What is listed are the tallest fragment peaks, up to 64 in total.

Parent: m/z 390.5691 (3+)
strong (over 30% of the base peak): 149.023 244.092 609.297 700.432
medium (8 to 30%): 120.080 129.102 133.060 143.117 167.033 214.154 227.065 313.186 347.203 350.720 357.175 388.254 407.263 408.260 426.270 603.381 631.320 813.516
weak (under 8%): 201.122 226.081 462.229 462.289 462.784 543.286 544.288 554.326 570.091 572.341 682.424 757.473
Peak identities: 388.254 y3+ +LQK; 603.381 y5+ +SK; 700.432 y6+ +P; 350.720 y6++; 813.516 y7+ +L; 407.263 y7++; 357.175 b3+ +LDQ; 129.102 y1-H2O+; 682.424 y6-H2O+; 462.289 y8-H2O++; 201.122 a2+; 313.186 internal-PSK; 426.270 internal-LPSK; 554.326 internal-PSKLQ
Candidate: LDQLPSKLQK
How sure: 90%
Alternative assignments: -
Modified residues: none
Molecular formula: C52H92N14O16
Theoretical neutral mass: 1168.6816 Da
Mass error: +3.3 ppm
Backbone bonds with an ion: 4 of 9
From protein: Decaprenylphosphoryl-beta-D-ribose oxidase (dprE1, A0R607)
Neutral mass: 1168.685 Da
Stretches of unproven order: L1-Q3, S6-K7, L8-K10

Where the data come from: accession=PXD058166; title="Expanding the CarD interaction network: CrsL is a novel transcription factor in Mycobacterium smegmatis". In terms of species, the sample is from Mycolicibacterium smegmatis. Recorded for this sample: material: cells; genotype: ApeB-FLAG; treatment: anhydrotetracycline induction; dose: 10 ng/mL anhydrotetracycline; time: stationary phase (24 h); medium: Middlebrook 7H9 with 0.2% glycerol and 0.05% Tween 80; extract: anti-FLAG immunoprecipitation eluate. Proteolysis: trypsin. How were the spectra acquired? On Orbitrap Fusion Lumos, using HCD.